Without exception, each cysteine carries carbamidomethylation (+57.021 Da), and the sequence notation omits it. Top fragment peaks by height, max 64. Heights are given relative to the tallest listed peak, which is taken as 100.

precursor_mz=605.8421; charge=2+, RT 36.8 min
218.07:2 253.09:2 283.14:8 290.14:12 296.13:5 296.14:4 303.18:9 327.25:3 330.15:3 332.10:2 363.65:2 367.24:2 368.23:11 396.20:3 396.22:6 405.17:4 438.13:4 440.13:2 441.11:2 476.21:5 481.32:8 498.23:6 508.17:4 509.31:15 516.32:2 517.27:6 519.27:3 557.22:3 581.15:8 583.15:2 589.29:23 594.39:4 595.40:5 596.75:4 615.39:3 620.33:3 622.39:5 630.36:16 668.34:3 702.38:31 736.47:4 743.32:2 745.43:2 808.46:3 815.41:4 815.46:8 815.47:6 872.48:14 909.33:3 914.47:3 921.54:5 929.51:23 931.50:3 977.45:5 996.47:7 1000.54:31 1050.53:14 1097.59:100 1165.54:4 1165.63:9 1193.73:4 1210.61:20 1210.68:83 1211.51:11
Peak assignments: y2 +DR (290.14), y3 +D (405.17), y4 +A (476.21), y5 +I (589.29), y6 +L (702.38), y7 +L (815.47), y8 +G (872.48), y9 +G (929.51), y10 +A (1000.54), y11 +P (1097.59), b5 (396.22), b6 +L (509.31), b7 +L (622.39), b10 +IAD (921.54), a5 (368.23), a6 (481.32), precursor (1210.68)
Plausible peptides:
1) LPAGGLLIADDR: near certain
Chemical formula: C53H91N15O17; Calculated monoisotopic mass: 1209.6717 Da; Share of listed intensity explained: 62%; Backbone bonds with an ion: 10 of 11; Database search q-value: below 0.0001; Measured neutral mass: 1209.670 Da; Residues the ladder does not order: D11-R12

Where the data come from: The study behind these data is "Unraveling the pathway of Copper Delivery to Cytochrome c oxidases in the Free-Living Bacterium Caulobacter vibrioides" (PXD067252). The sample was sourced from Caulobacter vibrioides NA1000. Conditions of this sample: strain: NA1000; material: whole cells. Proteins were digested with trypsin. Instrument of acquisition: timsTOF Pro.